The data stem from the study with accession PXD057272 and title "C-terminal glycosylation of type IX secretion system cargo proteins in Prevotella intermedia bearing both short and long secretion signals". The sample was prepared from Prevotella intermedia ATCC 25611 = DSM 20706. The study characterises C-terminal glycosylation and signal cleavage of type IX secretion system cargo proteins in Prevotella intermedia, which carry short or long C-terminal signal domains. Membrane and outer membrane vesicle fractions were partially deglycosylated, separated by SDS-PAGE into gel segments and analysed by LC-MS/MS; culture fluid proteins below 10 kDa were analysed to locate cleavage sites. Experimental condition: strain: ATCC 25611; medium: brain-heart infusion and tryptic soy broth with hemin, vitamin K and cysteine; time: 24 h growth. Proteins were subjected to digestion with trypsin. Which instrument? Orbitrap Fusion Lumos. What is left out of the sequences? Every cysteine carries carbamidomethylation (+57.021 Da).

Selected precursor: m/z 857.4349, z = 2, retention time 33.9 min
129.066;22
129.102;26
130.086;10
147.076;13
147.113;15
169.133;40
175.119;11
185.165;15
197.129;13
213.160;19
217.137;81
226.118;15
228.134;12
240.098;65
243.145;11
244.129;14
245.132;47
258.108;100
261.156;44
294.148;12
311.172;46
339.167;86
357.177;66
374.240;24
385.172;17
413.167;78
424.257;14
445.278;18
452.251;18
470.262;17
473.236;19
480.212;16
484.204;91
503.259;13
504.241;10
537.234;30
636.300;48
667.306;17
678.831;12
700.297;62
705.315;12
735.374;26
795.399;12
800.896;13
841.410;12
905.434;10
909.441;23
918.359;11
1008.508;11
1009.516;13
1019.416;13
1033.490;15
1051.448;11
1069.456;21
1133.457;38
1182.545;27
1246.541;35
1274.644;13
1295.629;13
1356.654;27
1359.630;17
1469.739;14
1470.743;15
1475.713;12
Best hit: IMLGGSFVNKYENNK (firm)
Mods: none
Calculated mass: 1712.8556 Da
Bonds covered: 10 of 14
Measured neutral mass: 1712.855 Da
Order not fixed by the main ion series: G4-F7, E12-N13
Ions assigned: y(1) at 147.113, y(2) at 261.156, y(4) at 504.241, y(5) at 667.306, y(6) at 795.399, y(7) at 909.441, y(8) at 1008.508, y(12) at 1356.654, y(12)(2+) at 678.831, y(13) at 1469.739, y(13)(2+) at 735.374, y(14)(2+) at 800.896, b(2) at 245.132, y(1)-18 at 129.102, y(1)-17 at 130.086, y(2)-18 at 243.145, y(2)-17 at 244.129, a(2) at 217.137, int. LGG at 228.134, y(8) 13C at 1009.516, y(13) 13C at 1470.743